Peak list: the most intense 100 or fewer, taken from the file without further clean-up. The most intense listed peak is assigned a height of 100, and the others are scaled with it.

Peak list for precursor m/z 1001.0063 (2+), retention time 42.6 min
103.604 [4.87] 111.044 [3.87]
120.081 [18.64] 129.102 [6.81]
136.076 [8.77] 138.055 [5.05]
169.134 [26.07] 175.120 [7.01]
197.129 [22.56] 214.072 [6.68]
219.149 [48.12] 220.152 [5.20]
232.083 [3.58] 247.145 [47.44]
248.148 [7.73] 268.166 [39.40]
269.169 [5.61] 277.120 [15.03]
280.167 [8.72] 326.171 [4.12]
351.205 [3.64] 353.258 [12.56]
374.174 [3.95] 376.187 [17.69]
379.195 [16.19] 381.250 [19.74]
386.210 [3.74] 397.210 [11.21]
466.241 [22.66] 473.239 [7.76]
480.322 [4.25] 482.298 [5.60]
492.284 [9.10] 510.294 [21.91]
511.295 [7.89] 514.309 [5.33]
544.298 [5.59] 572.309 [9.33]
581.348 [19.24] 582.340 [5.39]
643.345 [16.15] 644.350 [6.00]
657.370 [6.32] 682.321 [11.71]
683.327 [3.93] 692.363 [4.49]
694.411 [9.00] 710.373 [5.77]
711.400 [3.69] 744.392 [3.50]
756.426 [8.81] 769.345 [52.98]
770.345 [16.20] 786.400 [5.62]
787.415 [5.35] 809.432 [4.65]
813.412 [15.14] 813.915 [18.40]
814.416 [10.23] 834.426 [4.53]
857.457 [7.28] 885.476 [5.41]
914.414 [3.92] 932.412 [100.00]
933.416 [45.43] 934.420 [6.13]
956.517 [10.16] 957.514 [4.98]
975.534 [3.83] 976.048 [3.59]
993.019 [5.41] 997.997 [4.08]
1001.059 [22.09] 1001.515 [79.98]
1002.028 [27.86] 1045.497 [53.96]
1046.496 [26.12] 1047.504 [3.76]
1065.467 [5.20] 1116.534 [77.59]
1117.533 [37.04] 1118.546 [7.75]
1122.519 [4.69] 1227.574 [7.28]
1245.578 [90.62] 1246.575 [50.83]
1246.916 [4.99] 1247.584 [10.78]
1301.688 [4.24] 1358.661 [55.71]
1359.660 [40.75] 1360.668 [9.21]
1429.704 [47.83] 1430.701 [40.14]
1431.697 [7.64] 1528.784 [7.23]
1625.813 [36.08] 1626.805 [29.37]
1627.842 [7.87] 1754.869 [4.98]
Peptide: VFEPVALEAIYSTDYQR 0.99
Intensity explained: 79%; Bond coverage: 13 of 16; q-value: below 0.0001; Source protein: Phosphoglycerate mutase (Celly_2650, F0R9X2); Organism: Cellulophaga lytica; Measured neutral mass: 1999.998 Da
Peaks accounted for: 175.120 y1, 466.241 y3, 682.321 y5, 769.345 y6, 932.412 y7, 1045.497 y8, 1116.534 y9, 1245.578 y10, 1358.661 y11, 1429.704 y12, 1528.784 y13, 1625.813 y14, 813.412 y14²⁺, 1754.869 y15, 247.145 b2, 376.187 b3, 473.239 b4, 572.309 b5, 643.345 b6, 756.426 b7, 885.476 b8, 956.517 b9, 1227.574 y10-H2O, 1301.688 b12-H2O, 219.149 a2, 169.134 PV-CO internal, 197.129 PV internal, 268.166 PVA internal, 277.120 FE internal, 326.171 EPV internal, 374.174 FEP internal, 381.250 PVAL internal, 397.210 EPVA internal, 510.294 PVALE internal, 120.081 immonium F, 136.076 immonium Y, 220.152 a2 iso1, 248.148 b2 iso1, 269.169 PVA internal iso1, 511.295 PVALE internal iso1, 644.350 b6 iso1, 683.327 y5 iso1, 770.345 y6 iso1, 813.915 y14²⁺ iso1, 814.416 y14²⁺ iso2, 933.416 y7 iso1, 934.420 y7 iso2, 957.514 b9 iso1, 1046.496 y8 iso1, 1047.504 y8 iso2, 1117.533 y9 iso1, 1118.546 y9 iso2, 1246.575 y10 iso1, 1247.584 y10 iso2, 1359.660 y11 iso1, 1360.668 y11 iso2, 1430.701 y12 iso1, 1431.697 y12 iso2, 1626.805 y14 iso1

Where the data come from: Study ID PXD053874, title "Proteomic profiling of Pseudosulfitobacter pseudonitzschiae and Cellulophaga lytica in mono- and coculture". The study covers Cellulophaga lytica and Pseudosulfitobacter pseudonitzschiae. Experimental condition: material: cells from agar colonies; medium: RMAR agar (1.2% agar). The proteins had been digested by trypsin. Measured on Orbitrap Exploris 480 (HCD).